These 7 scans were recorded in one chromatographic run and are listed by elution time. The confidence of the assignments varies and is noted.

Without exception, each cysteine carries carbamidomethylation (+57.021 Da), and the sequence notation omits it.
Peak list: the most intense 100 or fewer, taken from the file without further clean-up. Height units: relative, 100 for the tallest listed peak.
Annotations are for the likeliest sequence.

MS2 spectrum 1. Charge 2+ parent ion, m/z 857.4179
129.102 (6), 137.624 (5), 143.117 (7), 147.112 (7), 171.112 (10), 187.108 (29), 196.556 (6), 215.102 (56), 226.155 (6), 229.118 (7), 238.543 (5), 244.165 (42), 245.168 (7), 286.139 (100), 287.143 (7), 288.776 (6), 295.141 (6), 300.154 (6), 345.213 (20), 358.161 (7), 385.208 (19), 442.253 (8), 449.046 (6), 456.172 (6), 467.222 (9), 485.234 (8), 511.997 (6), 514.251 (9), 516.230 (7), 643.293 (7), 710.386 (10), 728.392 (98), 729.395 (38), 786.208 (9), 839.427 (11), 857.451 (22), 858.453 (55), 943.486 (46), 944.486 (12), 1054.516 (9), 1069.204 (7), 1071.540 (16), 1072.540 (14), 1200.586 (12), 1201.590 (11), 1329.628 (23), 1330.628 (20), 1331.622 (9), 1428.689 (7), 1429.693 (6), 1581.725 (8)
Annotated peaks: -
Top hit: no reliable match

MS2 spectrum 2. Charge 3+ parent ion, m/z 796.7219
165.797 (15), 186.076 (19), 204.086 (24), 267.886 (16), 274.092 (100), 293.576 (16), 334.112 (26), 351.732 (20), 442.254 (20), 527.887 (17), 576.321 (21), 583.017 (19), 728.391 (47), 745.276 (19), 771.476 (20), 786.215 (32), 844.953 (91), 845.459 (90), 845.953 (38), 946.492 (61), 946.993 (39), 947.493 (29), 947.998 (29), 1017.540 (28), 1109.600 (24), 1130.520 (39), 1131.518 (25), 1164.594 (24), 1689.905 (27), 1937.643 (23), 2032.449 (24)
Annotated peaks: y7 = 946.492, y8 = 1017.540, y9 = 1164.594, y7 isotope = 947.493
Top hit: GIFNCDSFLGLM(ox)ALYHERTK
Probability: 55%

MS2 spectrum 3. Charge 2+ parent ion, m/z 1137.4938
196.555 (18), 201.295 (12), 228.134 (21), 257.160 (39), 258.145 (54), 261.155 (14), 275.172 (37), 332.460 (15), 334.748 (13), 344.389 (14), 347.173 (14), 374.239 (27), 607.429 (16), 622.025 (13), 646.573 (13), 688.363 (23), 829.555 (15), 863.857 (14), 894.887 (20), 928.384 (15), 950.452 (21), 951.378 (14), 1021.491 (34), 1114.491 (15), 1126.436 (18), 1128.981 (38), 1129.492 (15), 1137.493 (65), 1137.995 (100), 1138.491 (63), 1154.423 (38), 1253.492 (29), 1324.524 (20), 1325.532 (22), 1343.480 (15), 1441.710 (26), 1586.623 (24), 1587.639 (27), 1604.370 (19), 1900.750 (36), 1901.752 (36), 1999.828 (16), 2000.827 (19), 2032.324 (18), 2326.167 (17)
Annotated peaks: -
Top hit: no reliable match

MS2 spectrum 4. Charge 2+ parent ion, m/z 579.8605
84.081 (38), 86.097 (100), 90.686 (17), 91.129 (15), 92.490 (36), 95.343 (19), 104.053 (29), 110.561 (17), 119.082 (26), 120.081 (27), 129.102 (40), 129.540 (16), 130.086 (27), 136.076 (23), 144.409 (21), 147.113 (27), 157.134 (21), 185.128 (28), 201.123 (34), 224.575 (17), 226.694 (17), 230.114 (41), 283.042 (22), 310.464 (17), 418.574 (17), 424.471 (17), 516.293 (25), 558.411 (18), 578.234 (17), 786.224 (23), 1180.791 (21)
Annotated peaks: -
Top hit: unidentified

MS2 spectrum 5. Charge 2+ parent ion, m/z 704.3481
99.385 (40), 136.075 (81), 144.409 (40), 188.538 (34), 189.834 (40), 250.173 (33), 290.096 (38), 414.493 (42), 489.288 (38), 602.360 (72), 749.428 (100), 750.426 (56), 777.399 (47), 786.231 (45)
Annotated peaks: y5 = 602.360, y6 = 749.428, a3 = 290.096, y6 isotope = 750.426
Top hit: DDSNNLFSVQLR
Probability: 60%

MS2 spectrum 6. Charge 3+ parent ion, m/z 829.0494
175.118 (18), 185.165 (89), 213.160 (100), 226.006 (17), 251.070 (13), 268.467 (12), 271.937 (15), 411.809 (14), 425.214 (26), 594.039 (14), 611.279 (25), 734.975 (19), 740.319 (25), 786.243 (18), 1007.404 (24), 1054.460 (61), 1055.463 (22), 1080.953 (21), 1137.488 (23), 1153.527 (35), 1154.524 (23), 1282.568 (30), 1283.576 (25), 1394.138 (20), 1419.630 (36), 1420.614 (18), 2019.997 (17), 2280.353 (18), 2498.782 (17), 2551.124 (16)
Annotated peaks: y1 = 175.118, y3 = 425.214, y5 = 611.279, y6 = 740.319, y8 = 1054.460, y9 = 1153.527, y10 = 1282.568, y11 = 1419.630, b2 = 213.160, a2 = 185.165, y8 isotope = 1055.463, y9 isotope = 1154.524, y10 isotope = 1283.576
Top hit: VLIFDDSFEHEVWQEADSYR
Probability: 90%

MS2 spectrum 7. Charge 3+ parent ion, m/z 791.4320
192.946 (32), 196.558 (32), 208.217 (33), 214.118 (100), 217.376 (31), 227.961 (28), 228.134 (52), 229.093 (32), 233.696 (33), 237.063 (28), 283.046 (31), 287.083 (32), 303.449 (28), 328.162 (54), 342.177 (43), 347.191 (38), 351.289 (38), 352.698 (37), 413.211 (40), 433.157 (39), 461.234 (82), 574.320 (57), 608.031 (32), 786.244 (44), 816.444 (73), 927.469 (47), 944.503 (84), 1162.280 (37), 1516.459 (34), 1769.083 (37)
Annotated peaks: y3 = 347.191, y4 = 461.234, y5 = 574.320, y7 = 816.444, y8 = 944.503, b2 = 214.118, b3 = 328.162, y8-NH3 = 927.469, int. NI = 228.134, int. NN = 229.093, int. NNI = 342.177, int. NNIA = 413.211
Top hit: VNNIAYSVLINNLQELLNAEK
Probability: 90%

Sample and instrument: The material is from Sparus aurata. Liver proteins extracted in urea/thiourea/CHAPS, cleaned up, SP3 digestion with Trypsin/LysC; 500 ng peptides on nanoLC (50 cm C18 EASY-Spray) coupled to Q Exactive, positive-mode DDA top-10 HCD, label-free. The sample: material: liver; trial: overcrowding; time: 54 days. Protein digestion was performed with trypsin. The data come from Q Exactive.